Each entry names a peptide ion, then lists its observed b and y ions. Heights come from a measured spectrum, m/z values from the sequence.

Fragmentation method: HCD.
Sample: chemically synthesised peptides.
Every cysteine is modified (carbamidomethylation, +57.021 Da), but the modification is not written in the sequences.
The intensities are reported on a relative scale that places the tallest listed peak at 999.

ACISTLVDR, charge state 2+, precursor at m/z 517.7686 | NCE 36
<peaks>
175.119;299 = y1+
232.075;627 = b2+
290.146;58 = y2+
345.159;29 = b3+
389.214;72 = y3+
432.191;7 = b4+
502.298;103 = y4+
603.346;216 = y5+
690.378;999 = y6+
803.462;697 = y7+
963.493;17 = y8+
</peaks>

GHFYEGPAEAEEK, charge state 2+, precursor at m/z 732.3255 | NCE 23
<peaks>
147.113;59 = y1+
195.088;999 = b2+
276.155;136 = y2+
342.156;629 = b3+
387.187;23 = y7++
476.235;116 = y4+
505.219;166 = b4+
605.278;36 = y5+
634.262;268 = b5+
676.315;42 = y6+
691.283;80 = b6+
703.815;52 = y12++
773.368;133 = y7+
830.389;392 = y8+
859.373;23 = b8+
959.432;209 = y9+
988.416;81 = b9+
1059.453;33 = b10+
1122.495;349 = y10+
1188.496;55 = b11+
1269.563;417 = y11+
1317.538;29 = b12+
</peaks>

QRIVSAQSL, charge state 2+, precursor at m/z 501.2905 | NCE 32
<peaks>
132.102;383 = y1+
219.134;694 = y2+
249.163;14 = b4++
285.167;93 = b2+
292.679;48 = b5++
328.198;66 = b6++
347.193;30 = y3+
392.227;44 = b7++
398.251;71 = b3+
418.230;28 = y4+
435.743;65 = b8++
497.319;320 = b4+
584.352;375 = b5+
655.389;844 = b6+
783.447;999 = b7+
870.479;171 = b8+
</peaks>

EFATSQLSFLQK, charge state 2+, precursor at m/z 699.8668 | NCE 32
<peaks>
147.113;235 = y1+
275.171;311 = y2+
277.118;640 = b2+
348.155;163 = b3+
388.255;406 = y3+
449.203;22 = b4+
535.324;357 = y4+
622.356;876 = y5+
735.440;745 = y6+
863.499;356 = y7+
950.531;999 = y8+
1051.578;772 = y9+
1122.615;711 = y10+
</peaks>

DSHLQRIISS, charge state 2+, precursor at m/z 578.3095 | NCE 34
<peaks>
106.050;87 = y1+
193.082;228 = y2+
203.066;26 = b2+
306.166;29 = y3+
340.125;594 = b3+
369.188;999 = b6++
425.730;817 = b7++
453.209;140 = b4+
477.280;643 = y8++
482.272;336 = b8++
520.796;131 = y9++
525.788;191 = b9++
575.351;118 = y5+
581.268;32 = b5+
703.410;393 = y6+
737.369;83 = b6+
816.494;459 = y7+
850.453;107 = b7+
953.553;35 = y8+
963.537;47 = b8+
1050.569;6 = b9+
</peaks>

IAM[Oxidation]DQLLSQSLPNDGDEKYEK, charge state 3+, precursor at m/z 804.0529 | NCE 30
<peaks>
147.113;120 = y1+
185.128;239 = b2+
276.155;42 = y2+
332.164;90 = b3+
434.706;42 = y7++
439.219;81 = y3+
447.191;76 = b4+
549.241;37 = y9++
567.314;59 = y4+
575.249;207 = b5+
597.767;602 = y10++
654.309;64 = y11++
688.333;256 = b6+
696.356;130 = y5+
801.417;149 = b7+
805.371;140 = y14++
861.913;107 = y15++
868.405;180 = y7+
888.450;43 = b8+
918.455;105 = y16++
983.432;109 = y8+
1039.997;51 = y18++
1097.475;109 = y9+
1103.540;55 = b10+
1113.515;42 = y19++
1149.034;41 = y20++
1194.527;999 = y10+
1307.611;63 = y11+
1394.643;100 = y12+
1609.734;36 = y14+
</peaks>

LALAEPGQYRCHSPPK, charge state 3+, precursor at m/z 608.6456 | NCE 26
<peaks>
147.113;15 = y1+
185.128;571 = b2+
244.166;26 = y2+
298.213;132 = b3+
341.218;166 = y3+
369.250;25 = b4+
498.292;41 = b5+
615.296;17 = y10++
663.822;816 = y11++
728.344;392 = y12++
763.862;802 = y13++
820.404;999 = y14++
855.923;411 = y15++
</peaks>

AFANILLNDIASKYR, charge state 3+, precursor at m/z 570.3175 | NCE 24
<peaks>
175.119;10 = y1+
219.113;280 = b2+
290.150;74 = b3+
312.677;9 = y5++
338.182;16 = y2+
369.219;16 = y6++
404.193;57 = b4+
426.732;9 = y7++
466.277;10 = y3+
483.754;81 = y8++
517.277;66 = b5+
540.296;257 = y9++
553.309;30 = y4+
596.838;689 = y10++
624.346;63 = y5+
630.361;14 = b6+
653.380;220 = y11++
710.401;412 = y12++
743.445;3 = b7+
745.920;999 = y13++
819.454;40 = y14++
852.457;20 = y7+
966.500;59 = y8+
1079.584;39 = y9+
1192.668;19 = y10+
</peaks>

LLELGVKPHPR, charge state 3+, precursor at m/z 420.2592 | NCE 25
<peaks>
175.119;7 = y1+
227.175;190 = b2+
253.645;14 = y4++
272.172;34 = y2+
317.693;32 = y5++
356.218;60 = b3+
367.227;12 = y6++
395.738;200 = y7++
409.231;9 = y3+
452.280;315 = y8++
469.302;5 = b4+
494.303;3 = b9++
506.283;216 = y4+
516.801;999 = y9++
526.324;2 = b5+
573.343;388 = y10++
625.392;2 = b6+
634.378;54 = y5+
733.447;7 = y6+
790.468;31 = y7+
903.552;5 = y8+
</peaks>

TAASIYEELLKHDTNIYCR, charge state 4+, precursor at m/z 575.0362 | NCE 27
<peaks>
173.092;591 = b2+
175.119;25 = y1+
244.129;77 = b3+
249.610;16 = y3++
306.152;9 = y4++
331.161;30 = b4+
335.150;34 = y2+
444.245;10 = b5+
478.250;13 = y11+++
498.213;217 = y3+
521.265;16 = y12+++
539.740;87 = y8++
564.279;21 = y13+++
603.788;96 = y9++
611.297;73 = y4+
618.633;229 = y14+++
656.328;203 = y15+++
660.330;126 = y10++
685.339;341 = y16+++
709.018;999 = y17+++
716.872;144 = y11++
725.340;83 = y5+
732.697;143 = y18+++
736.351;33 = b7+
736.375;33 = b13++
781.393;194 = y12++
826.388;81 = y6+
843.920;10 = b15++
845.914;314 = y13++
865.394;12 = b8+
927.446;600 = y14++
941.415;48 = y7+
983.988;91 = y15++
1027.504;57 = y16++
1078.474;72 = y8+
1206.568;16 = y9+
</peaks>

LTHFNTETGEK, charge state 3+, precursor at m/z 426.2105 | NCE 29
<peaks>
147.113;313 = y1+
215.139;73 = b2+
217.616;90 = y4++
276.155;53 = y2+
332.661;39 = y6++
333.177;286 = y3+
352.198;113 = b3+
357.682;71 = b6++
422.203;66 = b7++
434.225;999 = y4+
499.266;69 = b4+
501.238;73 = b9++
531.746;166 = y9++
563.267;234 = y5+
613.309;193 = b5+
664.315;100 = y6+
714.357;168 = b6+
778.358;55 = y7+
925.426;134 = y8+
</peaks>

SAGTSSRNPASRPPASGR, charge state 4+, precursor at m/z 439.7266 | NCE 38
<peaks>
159.076;425 = b2+
175.119;305 = y1+
292.661;231 = y6++
414.228;119 = y8++
449.746;91 = y9++
480.587;165 = y14+++
487.262;308 = y5+
498.273;568 = y10++
514.269;171 = y15+++
533.277;999 = y16+++
555.294;271 = y11++
556.956;201 = y17+++
584.315;833 = y6+
</peaks>

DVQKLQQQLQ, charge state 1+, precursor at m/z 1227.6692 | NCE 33
<peaks>
147.076;108 = y1+
215.103;315 = b2+
260.160;93 = y2+
343.161;729 = b3+
388.219;62 = y3+
471.256;281 = b4+
516.278;64 = y4+
584.340;999 = b5+
644.336;82 = y5+
712.399;570 = b6+
757.420;53 = y6+
840.457;246 = b7+
885.515;205 = y7+
968.516;178 = b8+
1013.574;56 = y8+
1081.600;164 = b9+
1112.642;20 = y9+
</peaks>

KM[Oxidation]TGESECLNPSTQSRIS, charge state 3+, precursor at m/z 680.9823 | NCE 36
<peaks>
106.050;61 = y1+
219.134;25 = y2+
276.138;49 = b2+
375.235;37 = y3+
377.185;37 = b3+
390.166;58 = b7++
434.207;15 = b4+
438.233;347 = y8++
462.267;132 = y4+
470.181;26 = b8++
563.249;131 = b5+
590.326;139 = y5+
632.271;75 = b11++
650.281;95 = b6+
691.373;287 = y6+
778.405;298 = y7+
779.324;223 = b7+
875.458;999 = y8+
939.355;233 = b8+
989.501;202 = y9+
1052.439;82 = b9+
1166.482;50 = b10+
</peaks>